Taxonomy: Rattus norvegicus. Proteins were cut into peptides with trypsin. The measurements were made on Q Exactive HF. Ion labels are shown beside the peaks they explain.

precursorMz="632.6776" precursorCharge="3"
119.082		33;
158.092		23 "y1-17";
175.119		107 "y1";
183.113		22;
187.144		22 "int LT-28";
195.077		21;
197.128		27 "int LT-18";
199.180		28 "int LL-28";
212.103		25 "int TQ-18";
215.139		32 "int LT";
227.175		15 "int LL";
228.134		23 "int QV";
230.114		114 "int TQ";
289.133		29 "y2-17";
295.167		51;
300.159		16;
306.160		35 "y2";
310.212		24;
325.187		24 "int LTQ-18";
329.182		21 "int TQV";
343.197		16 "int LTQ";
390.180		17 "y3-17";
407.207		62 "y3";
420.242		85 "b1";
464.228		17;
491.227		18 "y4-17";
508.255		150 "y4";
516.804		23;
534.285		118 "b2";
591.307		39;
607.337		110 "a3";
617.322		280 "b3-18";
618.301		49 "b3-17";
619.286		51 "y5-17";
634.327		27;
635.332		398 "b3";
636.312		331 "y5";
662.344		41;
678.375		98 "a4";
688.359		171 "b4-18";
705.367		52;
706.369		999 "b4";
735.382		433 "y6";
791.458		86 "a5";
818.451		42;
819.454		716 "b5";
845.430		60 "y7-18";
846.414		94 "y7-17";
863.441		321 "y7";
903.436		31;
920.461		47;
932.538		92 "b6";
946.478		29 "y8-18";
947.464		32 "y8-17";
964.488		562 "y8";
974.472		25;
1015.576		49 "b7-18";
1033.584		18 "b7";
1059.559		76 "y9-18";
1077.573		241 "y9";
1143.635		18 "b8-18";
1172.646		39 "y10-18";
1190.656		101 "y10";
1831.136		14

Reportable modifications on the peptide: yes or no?
Yes. Mods: a TMTpro tag on the N-terminus.

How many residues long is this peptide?
14 residues in total.

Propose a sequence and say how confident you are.
[+304.2071]-DNTALLTQVQTTMR
Chance of being right: 99%
Alternatives: n/a

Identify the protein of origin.
Dynactin subunit 2 (Dctn2, Q6AYH5), residues 367 to 380.

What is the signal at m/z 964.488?
mz=964.488; ion=y8; description=the last 8 residues (TQVQTTMR), charge 1+